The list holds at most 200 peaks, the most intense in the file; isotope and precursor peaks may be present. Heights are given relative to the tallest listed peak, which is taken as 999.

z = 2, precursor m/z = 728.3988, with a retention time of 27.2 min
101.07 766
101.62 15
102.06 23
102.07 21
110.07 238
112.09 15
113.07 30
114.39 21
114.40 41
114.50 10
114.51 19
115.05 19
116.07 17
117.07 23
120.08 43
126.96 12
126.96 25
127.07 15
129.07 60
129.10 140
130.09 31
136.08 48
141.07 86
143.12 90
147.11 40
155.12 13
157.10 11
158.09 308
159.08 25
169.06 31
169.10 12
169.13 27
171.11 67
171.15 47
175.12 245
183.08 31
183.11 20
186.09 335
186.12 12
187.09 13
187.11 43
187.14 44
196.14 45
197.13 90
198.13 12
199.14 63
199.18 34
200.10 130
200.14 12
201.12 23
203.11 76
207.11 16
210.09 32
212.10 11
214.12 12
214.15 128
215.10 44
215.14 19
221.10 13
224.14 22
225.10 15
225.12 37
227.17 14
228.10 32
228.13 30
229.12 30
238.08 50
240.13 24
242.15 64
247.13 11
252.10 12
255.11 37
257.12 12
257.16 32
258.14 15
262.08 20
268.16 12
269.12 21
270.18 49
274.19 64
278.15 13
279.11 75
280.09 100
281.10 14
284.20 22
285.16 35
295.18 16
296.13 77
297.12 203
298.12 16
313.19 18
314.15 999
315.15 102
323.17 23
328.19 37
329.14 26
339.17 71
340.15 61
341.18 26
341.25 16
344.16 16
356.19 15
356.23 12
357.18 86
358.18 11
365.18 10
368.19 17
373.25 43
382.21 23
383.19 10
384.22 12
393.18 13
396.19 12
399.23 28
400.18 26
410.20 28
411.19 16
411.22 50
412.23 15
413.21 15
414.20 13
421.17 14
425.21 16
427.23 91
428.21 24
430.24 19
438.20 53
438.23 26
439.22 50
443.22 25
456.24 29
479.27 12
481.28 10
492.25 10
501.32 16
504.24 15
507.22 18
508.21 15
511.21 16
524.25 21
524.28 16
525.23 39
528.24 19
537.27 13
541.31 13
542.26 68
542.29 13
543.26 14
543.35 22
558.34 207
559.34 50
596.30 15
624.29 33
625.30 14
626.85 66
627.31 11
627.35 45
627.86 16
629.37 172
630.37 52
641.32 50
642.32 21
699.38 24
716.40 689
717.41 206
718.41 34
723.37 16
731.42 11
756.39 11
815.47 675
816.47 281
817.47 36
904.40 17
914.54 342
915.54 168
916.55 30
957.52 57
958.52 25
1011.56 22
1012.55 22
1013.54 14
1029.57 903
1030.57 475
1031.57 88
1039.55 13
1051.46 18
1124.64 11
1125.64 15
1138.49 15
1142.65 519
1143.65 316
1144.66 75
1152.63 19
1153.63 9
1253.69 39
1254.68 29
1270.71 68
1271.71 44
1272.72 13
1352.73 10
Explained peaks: 175.12 [y1 +R]; 274.19 [y2 +V]; 373.25 [y3 +V]; 501.32 [y4 +Q]; 558.34 [y5 +G]; 629.37 [y6 +A]; 716.40 [y7 +S]; 815.47 [y8 +V]; 914.54 [y9 +V]; 1029.57 [y10 +D]; 1142.65 [y11 +I]; 1270.71 [y12 +Q]; 186.09 [b2 +NA]; 314.15 [b3 +Q]; 427.23 [b4 +I]; 542.26 [b5 +D]; 641.32 [b6 +V]; 257.16 [y2-17]; 356.23 [y3-17]; 541.31 [y5-17]; 699.38 [y7-17]; 399.23 [y8-18^2]; 1011.56 [y10-18]; 1012.55 [y10-17]; 1124.64 [y11-18]; 1253.69 [y12-17]; 626.85 [y12-18^2]; 169.06 [b2-17]; 296.13 [b3-18]; 297.12 [b3-17]; 410.20 [b4-17]; 524.25 [b5-18]; 525.23 [b5-17]; 624.29 [b6-17]; 723.37 [b7-17]; 158.09 [a2]; 129.07 [int(AG)]; 141.07 [int(SA-18)]; 159.08 [int(SA)]; 169.10 [int(VS-18)]; 171.15 [int(VV-28)]; 187.11 [int(VS)]; 199.14 [int(VV)]; 200.10 [int(AQ)]; 200.14 [int(QV-28)]; 201.12 [int(ID-28)]; 214.15 [int(QI-28)]; 215.10 [int(DV)]; 228.13 [int(QV)]; 229.12 [int(ID)]; 240.13 [int(VSA-18)]; 242.15 [int(QI)]; 257.12 [int(AGQ)]; 258.14 [int(VSA)]; 285.16 [int(GQV)]; 313.19 [int(AQI)]; 328.19 [int(IDV)]; 344.16 [int(SAGQ)]; 356.19 [int(AGQV)]; 357.18 [int(QID)]; 384.22 [int(GQVV)]; 428.21 [int(AQID)]; 456.24 [int(QIDV)]; 101.07 [imm(Q)]; 112.09 [imm(R-17)]; 102.07 [imm(Q)+i]; 187.09 [b2+i]; 298.12 [b3-17+i]; 315.15 [b3+i]; 358.18 [int(QID)+i]; 543.26 [b5+i]; 559.34 [y5+i]; 625.30 [b6-17+i]; 627.35 [y12-18^2+i]; 627.86 [y12-18^2+2i]; 630.37 [y6+i]; 642.32 [b6+i]; 717.41 [y7+i]; 718.41 [y7+2i]; 816.47 [y8+i]; 817.47 [y8+2i]; 915.54 [y9+i]; 916.55 [y9+2i]; 1013.54 [y10-17+i]; 1030.57 [y10+i]; 1031.57 [y10+2i]; 1125.64 [y11-18+i]; 1143.65 [y11+i]; 1144.66 [y11+2i]; 1254.68 [y12-17+i]; 1271.71 [y12+i]; 1272.72 [y12+2i]
Possible identities:
1. NAQIDVVSAGQVVR (0.99)
Chemical formula: C61H106N20O21 | Mass error: -0.8 ppm | Matched intensity: 77% | Bonds covered: 12 of 13 | From protein: Membrane-associated protease 1 (RIL182_02786, C7GEF0) | Position in protein: 82-95 | Organism: Roseburia intestinalis | Neutral mass: 1454.783 Da | Order not fixed by the main ion series: N1-A2

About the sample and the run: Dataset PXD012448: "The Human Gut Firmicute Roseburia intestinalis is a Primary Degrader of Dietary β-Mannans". The sample was taken from Roseburia intestinalis L1-82. Digestion of the proteins employed trypsin. Fragment spectra were generated by HCD and measured on Q Exactive.